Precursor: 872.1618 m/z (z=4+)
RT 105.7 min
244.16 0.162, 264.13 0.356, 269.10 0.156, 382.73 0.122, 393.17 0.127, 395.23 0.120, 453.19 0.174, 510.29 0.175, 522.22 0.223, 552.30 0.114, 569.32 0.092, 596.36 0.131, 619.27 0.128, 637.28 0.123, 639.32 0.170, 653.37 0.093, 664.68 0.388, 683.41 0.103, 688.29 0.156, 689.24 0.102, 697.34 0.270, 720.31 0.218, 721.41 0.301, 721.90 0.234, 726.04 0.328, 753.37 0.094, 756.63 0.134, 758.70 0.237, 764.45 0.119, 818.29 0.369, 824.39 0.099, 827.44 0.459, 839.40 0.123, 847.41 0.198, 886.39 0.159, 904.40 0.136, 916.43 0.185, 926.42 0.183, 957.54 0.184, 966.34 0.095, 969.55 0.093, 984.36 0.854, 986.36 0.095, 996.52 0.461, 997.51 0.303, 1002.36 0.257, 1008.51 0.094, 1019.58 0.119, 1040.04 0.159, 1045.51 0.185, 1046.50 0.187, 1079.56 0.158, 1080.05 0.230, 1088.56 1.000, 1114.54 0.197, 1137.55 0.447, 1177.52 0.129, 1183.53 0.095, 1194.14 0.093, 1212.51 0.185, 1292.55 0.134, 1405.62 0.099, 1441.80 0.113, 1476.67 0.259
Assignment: T(+79.97)PSPPEEPSPLPS(+79.97)PTASPN(+0.98)HTLAPASPAPARPR (probable, 90%)
PTMs: phosphorylation on T1, phosphorylation on S13 and deamidation on N19
Formula: C146H231N41O54P2
Calculated mass: 3484.6065 Da
Backbone bonds with an ion: 7 of 32
Observed mass: 3484.618 Da
Peak annotations: 382.73 = y7^2; 395.23 = int PSPL; 510.29 = y10^2; 596.36 = y5; 637.28 = int PSPPEE; 721.41 = y14^2; 758.70 = y22^3; 764.45 = y7; 818.29 = b7; 827.44 = y16^2; 904.40 = b9-98; 984.36 = b9-18; 996.52 = y20-18^2; 1019.58 = y10; 1040.04 = y21-98^2; 1088.56 = y22-98^2; 1114.54 = b11-98; 1137.55 = y22^2; 1212.51 = b11; 1441.80 = y14

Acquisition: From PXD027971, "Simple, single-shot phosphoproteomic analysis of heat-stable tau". Species listed for the study: Macaca mulatta and Rattus norvegicus. Sample conditions: material: dorsolateral prefrontal cortex; time: 15.5 years of age; age group: young; extract: heat-stable fraction, TiO2 phosphopeptide enrichment. The proteins had been digested by trypsin. Mass spectrometer used: Q Exactive.